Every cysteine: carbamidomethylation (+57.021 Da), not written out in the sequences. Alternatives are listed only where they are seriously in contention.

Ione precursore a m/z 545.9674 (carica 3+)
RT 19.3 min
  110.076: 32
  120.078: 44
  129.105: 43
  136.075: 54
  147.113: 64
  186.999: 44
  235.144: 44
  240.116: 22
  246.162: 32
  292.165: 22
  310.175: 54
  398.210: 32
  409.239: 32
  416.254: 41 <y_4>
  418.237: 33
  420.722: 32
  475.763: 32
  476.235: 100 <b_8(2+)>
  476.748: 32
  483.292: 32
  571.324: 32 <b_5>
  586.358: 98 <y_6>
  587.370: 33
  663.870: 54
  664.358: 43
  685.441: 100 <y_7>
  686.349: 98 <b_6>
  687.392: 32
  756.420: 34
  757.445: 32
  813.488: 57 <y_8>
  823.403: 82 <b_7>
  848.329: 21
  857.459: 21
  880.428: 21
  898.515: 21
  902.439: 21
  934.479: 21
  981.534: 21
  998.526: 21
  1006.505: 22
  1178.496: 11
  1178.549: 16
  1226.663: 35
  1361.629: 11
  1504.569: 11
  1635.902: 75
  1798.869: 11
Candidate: TLRAEDHQVVAVAAR
How sure: 0.90
Modifications: none
Elemental formula: C69H118N24O22
Share of listed intensity explained: 32%
Cleavages seen: 6 of 14

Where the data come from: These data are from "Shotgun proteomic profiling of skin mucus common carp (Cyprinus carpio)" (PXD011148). The specimen is from Cyprinus carpio. The study examines how common carp skin mucus proteins change after exposure to the ciliate parasite Ichthyophthirius multifiliis. Fish were exposed by cohabitation with naturally infected gourami, and their skin mucus was sampled at 1 and 9 days post-exposure, alongside non-exposed controls (3 fish per group). Conditions of this sample: material: skin mucus; treatment: Ichthyophthirius multifiliis exposure by cohabitation; time: 1 day post-exposure; group: exposed 1 day. The protease here was trypsin. Acquisition instrument: TripleTOF 5600.